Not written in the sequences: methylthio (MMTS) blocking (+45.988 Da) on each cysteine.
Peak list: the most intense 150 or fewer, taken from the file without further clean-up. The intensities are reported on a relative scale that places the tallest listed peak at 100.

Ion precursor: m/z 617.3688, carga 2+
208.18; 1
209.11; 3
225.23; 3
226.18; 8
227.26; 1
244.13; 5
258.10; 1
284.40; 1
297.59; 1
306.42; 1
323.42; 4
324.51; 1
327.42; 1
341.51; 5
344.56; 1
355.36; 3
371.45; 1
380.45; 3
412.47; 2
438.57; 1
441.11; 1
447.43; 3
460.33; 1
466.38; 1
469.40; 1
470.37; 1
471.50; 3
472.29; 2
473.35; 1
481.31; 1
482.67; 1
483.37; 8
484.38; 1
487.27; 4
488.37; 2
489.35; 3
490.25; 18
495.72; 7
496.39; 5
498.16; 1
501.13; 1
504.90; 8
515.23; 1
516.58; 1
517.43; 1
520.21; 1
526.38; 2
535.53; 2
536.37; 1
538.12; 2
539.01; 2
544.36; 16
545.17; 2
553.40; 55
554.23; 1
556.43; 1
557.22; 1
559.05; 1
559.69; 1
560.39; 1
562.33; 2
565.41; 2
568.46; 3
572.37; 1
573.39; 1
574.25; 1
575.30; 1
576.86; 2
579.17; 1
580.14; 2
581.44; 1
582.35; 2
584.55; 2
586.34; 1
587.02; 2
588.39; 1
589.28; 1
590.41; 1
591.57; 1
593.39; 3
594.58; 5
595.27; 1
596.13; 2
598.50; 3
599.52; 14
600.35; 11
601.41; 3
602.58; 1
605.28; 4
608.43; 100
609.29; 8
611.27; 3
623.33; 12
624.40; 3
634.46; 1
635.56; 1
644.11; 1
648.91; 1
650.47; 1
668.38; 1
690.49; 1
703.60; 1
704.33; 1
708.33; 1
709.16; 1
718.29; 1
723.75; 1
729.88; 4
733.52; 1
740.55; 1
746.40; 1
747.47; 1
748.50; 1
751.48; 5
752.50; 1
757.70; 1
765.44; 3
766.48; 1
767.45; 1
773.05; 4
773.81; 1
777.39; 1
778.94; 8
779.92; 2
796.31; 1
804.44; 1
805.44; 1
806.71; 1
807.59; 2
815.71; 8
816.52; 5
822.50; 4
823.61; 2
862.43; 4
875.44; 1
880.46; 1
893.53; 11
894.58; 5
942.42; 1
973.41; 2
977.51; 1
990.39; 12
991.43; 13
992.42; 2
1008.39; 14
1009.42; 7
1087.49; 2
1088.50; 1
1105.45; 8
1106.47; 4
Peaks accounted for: 209.11 [b2-NH3], 226.18 [b2], 244.13 [y2], 447.43 [y9++], 483.37 [b5], 484.38 [b5 isotope], 504.90 [y10++], 544.36 [b11++ or y11-H2O++], 553.40 [y11++], 593.39 [b6-H2O], 608.43 [prec-H2O++], 611.27 [b6], 623.33 [y6], 624.40 [y6 isotope], 751.48 [y7], 752.50 [y7 isotope], 765.44 [b8], 766.48 [b8 isotope], 822.50 [y8], 823.61 [y8 isotope], 862.43 [b9], 893.53 [y9], 894.58 [y9 isotope], 990.39 [b10], 991.43 [y10-NH3], 992.42 [y10-NH3 isotope], 1008.39 [y10], 1009.42 [y10 isotope], 1105.45 [y11], 1106.47 [y11 isotope]
Peptide call: KPDAAKPGPKPK (0.99)
PTMs: none | Calculated monoisotopic mass: 1232.7241 Da | Precursor error: -0.9 ppm | Matched intensity: 57% | Bonds covered: 9 of 11 | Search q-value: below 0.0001 | Taxon: Bemisia tabaci | Order not fixed by the main ion series: P7-G8, P11-K12

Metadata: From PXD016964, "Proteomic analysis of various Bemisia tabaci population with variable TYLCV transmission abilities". The sample was obtained from Bemisia tabaci. Experimental condition: material: whole adult insects; medium: cotton seedlings. Proteins were proteolysed with trypsin. The instrument used was LTQ Orbitrap Velos. Low-resolution MS/MS; allow 0.5 m/z on fragment masses.